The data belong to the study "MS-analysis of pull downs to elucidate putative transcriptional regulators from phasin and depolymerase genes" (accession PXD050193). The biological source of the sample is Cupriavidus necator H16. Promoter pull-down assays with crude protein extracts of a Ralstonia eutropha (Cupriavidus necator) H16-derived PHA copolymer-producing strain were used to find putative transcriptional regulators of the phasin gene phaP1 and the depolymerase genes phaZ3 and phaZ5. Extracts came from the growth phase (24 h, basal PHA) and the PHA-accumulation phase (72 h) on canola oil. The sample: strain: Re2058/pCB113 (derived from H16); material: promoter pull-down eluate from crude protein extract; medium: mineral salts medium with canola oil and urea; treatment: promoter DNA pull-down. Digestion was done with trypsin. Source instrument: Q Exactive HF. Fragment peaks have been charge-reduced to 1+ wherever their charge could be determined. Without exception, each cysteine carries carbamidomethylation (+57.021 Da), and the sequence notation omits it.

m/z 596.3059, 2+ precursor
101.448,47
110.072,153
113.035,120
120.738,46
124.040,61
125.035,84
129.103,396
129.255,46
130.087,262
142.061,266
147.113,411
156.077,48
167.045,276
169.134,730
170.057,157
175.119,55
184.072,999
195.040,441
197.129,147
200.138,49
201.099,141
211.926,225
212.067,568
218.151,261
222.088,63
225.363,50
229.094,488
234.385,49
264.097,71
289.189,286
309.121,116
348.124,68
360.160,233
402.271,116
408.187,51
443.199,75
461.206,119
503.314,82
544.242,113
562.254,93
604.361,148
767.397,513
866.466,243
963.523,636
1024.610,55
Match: NNPVM(+31.99)TTIAAK (prob. 90%)
Elemental formula: C49H86N14O18S; Calculated mass: 1190.5965 Da; Error: +0.6 ppm; Bond coverage: 9 of 10; From protein: C-type cytochrome (H16_A3451, Q0K652); Protein positions: 192-202; Species: Cupriavidus necator
Interpreted peaks: [(169.134, "int(PV-CO)"), (963.523, "y9"), (212.067, "b2-NH3"), (767.397, "y7"), (229.094, "b2"), (147.113, "y1"), (129.103, "y1-H2O"), (289.189, "y3"), (130.087, "y1-NH3"), (218.151, "y2"), (866.466, "y8"), (360.160, "int(PVM(+31.99))"), (604.361, "y6"), (197.129, "int(PV)"), (201.099, "a2"), (461.206, "int(PVM(+31.99)T)"), (402.271, "y4"), (309.121, "b3-NH3"), (562.254, "int(PVM(+31.99)TT)"), (503.314, "y5"), (408.187, "b4-NH3"), (200.138, "y2-H2O")]